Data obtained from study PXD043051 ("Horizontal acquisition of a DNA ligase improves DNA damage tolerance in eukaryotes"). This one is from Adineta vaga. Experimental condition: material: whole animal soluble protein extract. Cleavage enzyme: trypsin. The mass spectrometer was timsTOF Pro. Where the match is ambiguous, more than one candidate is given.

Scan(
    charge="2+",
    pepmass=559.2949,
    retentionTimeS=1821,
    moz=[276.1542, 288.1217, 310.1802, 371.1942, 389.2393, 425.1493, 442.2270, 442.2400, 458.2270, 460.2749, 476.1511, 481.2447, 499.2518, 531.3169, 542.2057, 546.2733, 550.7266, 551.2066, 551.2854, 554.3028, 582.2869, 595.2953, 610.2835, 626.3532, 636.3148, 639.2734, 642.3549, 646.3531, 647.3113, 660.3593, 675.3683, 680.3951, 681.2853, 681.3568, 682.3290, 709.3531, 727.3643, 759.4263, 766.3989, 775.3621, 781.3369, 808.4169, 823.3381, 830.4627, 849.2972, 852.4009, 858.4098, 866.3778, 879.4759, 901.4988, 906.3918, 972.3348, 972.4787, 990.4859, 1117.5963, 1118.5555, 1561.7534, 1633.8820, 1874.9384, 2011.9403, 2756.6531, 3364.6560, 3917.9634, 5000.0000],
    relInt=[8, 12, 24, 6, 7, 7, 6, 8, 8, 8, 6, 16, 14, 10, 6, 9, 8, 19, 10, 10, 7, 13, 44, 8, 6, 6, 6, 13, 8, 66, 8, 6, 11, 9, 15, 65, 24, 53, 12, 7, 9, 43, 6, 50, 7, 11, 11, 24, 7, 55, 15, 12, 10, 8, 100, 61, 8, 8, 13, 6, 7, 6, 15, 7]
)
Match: SEAAVEAALEK
Posterior probability: 0.99
Close rivals: none
Elemental formula: C47H80N12O19
Theoretical neutral mass: 1116.5663 Da
Mass error: +8.0 ppm
Bond coverage: 8 of 10
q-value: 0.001
Observed mass: 1116.575 Da
Peak labels:
ion	m/z
y2 +EK	276.1542
y3 +L	389.2393
y4 +A	460.2749
y5 +A	531.3169
y6 +E	660.3593
y7 +V	759.4263
y8 +A	830.4627
y9 +A	901.4988
b3 +SEA	288.1217
b5 +AV	458.2270
y6-H2O	642.3549
y9-H2O^2+	442.2400
internal EAAV	371.1942